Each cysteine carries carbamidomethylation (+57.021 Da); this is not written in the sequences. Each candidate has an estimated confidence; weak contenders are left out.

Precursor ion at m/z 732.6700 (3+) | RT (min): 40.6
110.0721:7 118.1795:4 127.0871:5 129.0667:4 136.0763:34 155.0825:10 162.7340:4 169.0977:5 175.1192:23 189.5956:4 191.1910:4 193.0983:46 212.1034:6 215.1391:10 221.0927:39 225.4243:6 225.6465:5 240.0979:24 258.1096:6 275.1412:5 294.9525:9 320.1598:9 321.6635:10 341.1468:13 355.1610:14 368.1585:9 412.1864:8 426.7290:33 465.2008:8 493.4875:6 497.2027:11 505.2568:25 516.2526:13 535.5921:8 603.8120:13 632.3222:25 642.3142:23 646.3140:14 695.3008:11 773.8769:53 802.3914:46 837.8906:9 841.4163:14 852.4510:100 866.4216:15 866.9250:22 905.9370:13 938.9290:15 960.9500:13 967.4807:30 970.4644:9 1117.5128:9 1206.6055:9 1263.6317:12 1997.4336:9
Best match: (ac)-YVCGAGPGEGPAADPLHQAMR
Estimated confidence: secure, 99%
Mods: acetylation on the N-terminus | Intensity explained: 61% | Cleavages seen: 10 of 20 | Neutral mass: 2194.988 Da | Order taken from the database: Y1-C3, G4-A5, P7-E9, P11-A13, P15-L16, Q18-M20
Matched peaks: 110.0721 H immonium | 127.0871 internal-GP-28 | 129.0667 internal-GA | 136.0763 Y immonium | 155.0825 internal-GP | 169.0977 internal-PA | 175.1192 y1 | 212.1034 internal-GPG | 258.1096 internal-AAD | 321.6635 y5^2 | 341.1468 internal-GPGE | 355.1610 internal-EGPA | 426.7290 y7^2 | 505.2568 y4 | 603.8120 y11^2 | 632.3222 y12^2 | 642.3142 y5 | 773.8769 y15^2 | 802.3914 y16^2 | 852.4510 y7 | 866.4216 y18^2 | 866.9250 y18^2 isotope | 967.4807 y8 | 1206.6055 y11 | 1263.6317 y12

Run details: The sample comes from Homo sapiens. MS2 fragmentation method: HCD.